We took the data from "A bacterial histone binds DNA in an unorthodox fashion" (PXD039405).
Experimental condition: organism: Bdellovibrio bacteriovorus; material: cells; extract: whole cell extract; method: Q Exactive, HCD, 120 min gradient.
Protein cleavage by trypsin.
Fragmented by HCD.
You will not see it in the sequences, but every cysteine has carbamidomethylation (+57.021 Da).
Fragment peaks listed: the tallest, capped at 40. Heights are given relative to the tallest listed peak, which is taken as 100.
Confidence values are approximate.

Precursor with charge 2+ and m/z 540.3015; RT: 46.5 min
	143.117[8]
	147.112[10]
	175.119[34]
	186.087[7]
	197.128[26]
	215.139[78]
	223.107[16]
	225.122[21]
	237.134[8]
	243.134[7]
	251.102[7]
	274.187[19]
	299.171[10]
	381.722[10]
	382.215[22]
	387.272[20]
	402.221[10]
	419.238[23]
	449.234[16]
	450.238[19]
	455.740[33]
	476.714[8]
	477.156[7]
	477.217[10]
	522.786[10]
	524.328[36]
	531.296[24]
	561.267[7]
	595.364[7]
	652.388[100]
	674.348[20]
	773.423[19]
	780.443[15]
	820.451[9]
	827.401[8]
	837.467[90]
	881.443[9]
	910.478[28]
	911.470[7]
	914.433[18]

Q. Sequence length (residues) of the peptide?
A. Its length is 10 residues.

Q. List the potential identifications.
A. {"ELGQGAHIVR": 0.99}

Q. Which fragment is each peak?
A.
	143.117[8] [n/a]
	147.112[10] [n/a]
	175.119[34] [y(1)]
	186.087[7] [int. GQ]
	197.128[26] [n/a]
	215.139[78] [a(2)]
	223.107[16] [n/a]
	225.122[21] [b(2)-18]
	237.134[8] [n/a]
	243.134[7] [b(2)]
	251.102[7] [n/a]
	274.187[19] [y(2)]
	299.171[10] [int. LGQ]
	381.722[10] [n/a]
	382.215[22] [y(7)-17(2+)]
	387.272[20] [y(3)]
	402.221[10] [n/a]
	419.238[23] [y(8)(2+)]
	449.234[16] [n/a]
	450.238[19] [n/a]
	455.740[33] [n/a]
	476.714[8] [n/a]
	477.156[7] [n/a]
	477.217[10] [n/a]
	522.786[10] [n/a]
	524.328[36] [y(4)]
	531.296[24] [precursor-18(2+)]
	561.267[7] [n/a]
	595.364[7] [y(5)]
	652.388[100] [y(6)]
	674.348[20] [n/a]
	773.423[19] [n/a]
	780.443[15] [y(7)]
	820.451[9] [n/a]
	827.401[8] [n/a]
	837.467[90] [y(8)]
	881.443[9] [n/a]
	910.478[28] [n/a]
	911.470[7] [n/a]
	914.433[18] [n/a]

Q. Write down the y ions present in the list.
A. y1, y2, y3, y4, y5, y6, y7 and y8.

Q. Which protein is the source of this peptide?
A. Peptidyl-prolyl cis-trans isomerase (B9G79_16630, A0A1Z3NCB3, Bdellovibrio bacteriovorus), residues 95 to 104.

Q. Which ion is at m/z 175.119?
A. m/z 175.119 is due to y(1), that is, the last residue (R), charge 1+.

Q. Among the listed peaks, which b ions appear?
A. b2.